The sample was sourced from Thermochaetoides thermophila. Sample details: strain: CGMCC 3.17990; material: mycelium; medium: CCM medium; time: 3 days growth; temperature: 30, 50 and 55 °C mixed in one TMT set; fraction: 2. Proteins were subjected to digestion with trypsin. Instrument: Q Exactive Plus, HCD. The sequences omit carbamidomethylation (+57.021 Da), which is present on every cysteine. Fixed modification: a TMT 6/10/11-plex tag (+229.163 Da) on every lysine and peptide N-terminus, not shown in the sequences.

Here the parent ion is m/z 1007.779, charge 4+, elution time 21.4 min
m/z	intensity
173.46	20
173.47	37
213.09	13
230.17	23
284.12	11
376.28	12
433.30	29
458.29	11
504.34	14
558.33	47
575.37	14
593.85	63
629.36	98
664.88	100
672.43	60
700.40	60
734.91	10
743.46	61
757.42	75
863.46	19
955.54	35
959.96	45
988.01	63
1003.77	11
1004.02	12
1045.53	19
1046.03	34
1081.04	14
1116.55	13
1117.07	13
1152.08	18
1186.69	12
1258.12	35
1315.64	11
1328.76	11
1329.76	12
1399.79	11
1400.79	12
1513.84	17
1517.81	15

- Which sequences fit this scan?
  1) AKQEAEAAAANPDAAAN(deam)GTKDEEMPDAPAAGK - high, 98%

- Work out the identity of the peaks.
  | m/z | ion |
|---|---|
| 376.28 | y1+ |
| 433.30 | y2+ |
| 504.34 | y3+ |
| 575.37 | y4+ |
| 672.43 | y5+ |
| 743.46 | y6+ |
| 955.54 | y8+ |
| 988.01 | y15++ |
| 1045.53 | y16++ |
| 1081.04 | y17++ |
| 1152.08 | y19++ |
| 1258.12 | y21++ |
| 458.29 | b4++ |
| 558.33 | b6++ |
| 1186.69 | b7+ |
| 593.85 | b7++ |
| 629.36 | b8++ |
| 1328.76 | b9+ |
| 664.88 | b9++ |
| 1399.79 | b10+ |
| 700.40 | b10++ |
| 1513.84 | b11+ |
| 757.42 | b11++ |
| 863.46 | b13++ |
| 213.09 | int. PD |
| 284.12 | int. PDA |
| 230.17 | tag ion |
| 1046.03 | y16++ isotope |
| 1329.76 | b9+ isotope |
| 1400.79 | b10+ isotope |

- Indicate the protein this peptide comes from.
  Uncharacterized protein (CTHT_0029880, G0S8H3, Chaetomium thermophilum), residues 707 to 738.

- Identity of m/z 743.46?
  Ion: y6+. m/z: 743.46. Corresponds to the last 6 residues (APAAGK), charge 1+.

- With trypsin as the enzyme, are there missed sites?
  2 missed: after K2 and K20.